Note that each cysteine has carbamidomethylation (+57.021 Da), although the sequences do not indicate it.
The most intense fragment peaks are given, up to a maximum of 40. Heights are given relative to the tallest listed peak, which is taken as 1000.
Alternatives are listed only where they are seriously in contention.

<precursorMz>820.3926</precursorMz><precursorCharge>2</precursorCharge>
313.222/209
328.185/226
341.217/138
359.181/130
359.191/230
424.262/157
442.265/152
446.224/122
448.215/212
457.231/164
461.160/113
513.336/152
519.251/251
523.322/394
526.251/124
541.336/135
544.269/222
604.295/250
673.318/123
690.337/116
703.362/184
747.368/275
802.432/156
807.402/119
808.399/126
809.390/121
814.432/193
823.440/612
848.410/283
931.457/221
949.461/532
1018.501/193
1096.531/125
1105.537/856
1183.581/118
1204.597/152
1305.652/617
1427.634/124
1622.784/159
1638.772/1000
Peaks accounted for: y(4) 448.22 | y(5) 519.25 | y(7) 747.37 | y(8) 848.41 | y(9) 949.46 | y(10) 1096.53 | y(11) 1183.58 | y(13) 1427.63 | b(3) 328.19 | b(4) 457.23 | b(5) 544.27 | y(9)-H2O 931.46 | b(5)-H2O 526.25 | b(6)-H2O 673.32
Assignment: VLDESFTTDLAGESR (99%)
Mods: none | Monoisotopic mass: 1638.7737 Da | Matched intensity: 31% | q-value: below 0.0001 | From protein: Hydrophobic/amphiphilic exporter-1, HAE1 family/multidrug efflux pump (SAMN05444388_11042, A0A1M5SLD0) | Protein's organism: Flavobacterium johnsoniae | Observed mass: 1638.771 Da

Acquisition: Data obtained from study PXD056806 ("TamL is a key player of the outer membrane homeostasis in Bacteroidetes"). Organism(s): Flavobacterium johnsoniae. Experimental condition: medium: CYE medium. Digestion protease: trypsin. The experiment used timsTOF Pro as its mass spectrometer.